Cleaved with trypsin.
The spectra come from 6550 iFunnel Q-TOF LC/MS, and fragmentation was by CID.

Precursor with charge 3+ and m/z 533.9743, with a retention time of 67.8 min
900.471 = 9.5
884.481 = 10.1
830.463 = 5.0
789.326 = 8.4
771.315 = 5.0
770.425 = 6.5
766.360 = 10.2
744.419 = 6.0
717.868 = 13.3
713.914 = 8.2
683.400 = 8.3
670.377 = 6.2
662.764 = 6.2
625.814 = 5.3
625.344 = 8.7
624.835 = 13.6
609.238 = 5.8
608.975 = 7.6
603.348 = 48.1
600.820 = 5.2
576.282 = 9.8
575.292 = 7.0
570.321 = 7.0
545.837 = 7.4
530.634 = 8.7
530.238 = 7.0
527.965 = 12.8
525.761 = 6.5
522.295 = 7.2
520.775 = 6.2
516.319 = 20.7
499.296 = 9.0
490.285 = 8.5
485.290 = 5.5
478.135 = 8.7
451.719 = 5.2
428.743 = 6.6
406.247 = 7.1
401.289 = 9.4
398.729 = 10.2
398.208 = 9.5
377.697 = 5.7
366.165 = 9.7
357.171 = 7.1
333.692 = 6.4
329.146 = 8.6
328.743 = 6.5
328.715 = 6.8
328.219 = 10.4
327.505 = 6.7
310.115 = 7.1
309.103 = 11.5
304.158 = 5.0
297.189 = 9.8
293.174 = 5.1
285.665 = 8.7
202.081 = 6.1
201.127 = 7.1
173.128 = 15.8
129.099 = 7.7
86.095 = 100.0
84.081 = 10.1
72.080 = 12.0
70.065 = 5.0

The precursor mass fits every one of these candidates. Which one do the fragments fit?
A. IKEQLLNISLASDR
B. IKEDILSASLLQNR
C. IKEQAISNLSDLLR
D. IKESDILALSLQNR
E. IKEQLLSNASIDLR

Candidate C. Matches (b and y ions) = 1 for A, 0 for B, 9 for C, 0 for D and 3 for E.

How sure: near certain
Peak labels:
84.081,imm K-NH3
86.095,imm L/I
202.081,internal SN
285.665,b5^2
293.174,y5-H2O^2
329.146,internal EQA
333.692,b6-NH3^2
401.289,y3
490.285,b9-H2O^2
499.296,b4
516.319,y4
527.965,parent-H2O^3
570.321,b5
603.348,y5
683.400,b6
830.463,y7
884.481,b8
900.471,y8-NH3